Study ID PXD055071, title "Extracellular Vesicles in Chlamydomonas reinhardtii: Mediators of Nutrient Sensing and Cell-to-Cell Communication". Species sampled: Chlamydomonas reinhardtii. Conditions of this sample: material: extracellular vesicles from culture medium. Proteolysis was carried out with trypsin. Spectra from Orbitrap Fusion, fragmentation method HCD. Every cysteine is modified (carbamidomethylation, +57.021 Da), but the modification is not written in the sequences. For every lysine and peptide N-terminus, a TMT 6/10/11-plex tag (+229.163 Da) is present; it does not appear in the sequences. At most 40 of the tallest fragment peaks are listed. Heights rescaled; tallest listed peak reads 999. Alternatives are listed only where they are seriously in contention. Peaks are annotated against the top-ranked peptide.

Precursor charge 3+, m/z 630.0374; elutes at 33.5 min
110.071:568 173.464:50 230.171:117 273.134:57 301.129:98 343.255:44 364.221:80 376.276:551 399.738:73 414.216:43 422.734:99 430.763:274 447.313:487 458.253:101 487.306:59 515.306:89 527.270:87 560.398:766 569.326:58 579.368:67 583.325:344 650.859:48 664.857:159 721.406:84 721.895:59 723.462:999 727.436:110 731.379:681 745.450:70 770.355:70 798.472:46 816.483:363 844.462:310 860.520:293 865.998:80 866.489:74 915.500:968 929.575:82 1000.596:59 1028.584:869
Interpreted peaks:
  376.276 y1 +K
  447.313 y2 +A
  560.398 y3 +L
  723.462 y4 +Y
  860.520 y5 +H
  430.763 y5++
  487.306 y6++ +L
  579.368 y8++ +LA
  515.306 b3 +DAV
  731.379 b5 +TD
  844.462 b6 +L
  915.500 b7 +A
  1028.584 b8 +L
  583.325 b9++ +H
  664.857 b10++ +Y
  721.406 b11++ +L
  1000.596 a8
  273.134 internal HY-CO
  301.129 internal HY
  414.216 internal LHY
  110.071 imm(H)
  230.171 whole tag
Best hit: DAVTDLALHYLAK [almost certain]
Modifications: only the fixed ones
Elemental formula: C81[13C]8H144N18[15N]2O24
Calculated mass: 1887.0871 Da
Precursor mass error: +1.7 ppm
Share of listed intensity explained: 83%
Bond coverage: 9 of 12
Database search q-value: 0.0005
Source protein: T-complex protein 1 subunit delta (CHLRE_05g234639v5, A0A2K3DSK9)
Organism: Chlamydomonas reinhardtii
Stretches of unproven order: D1-V3, T4-D5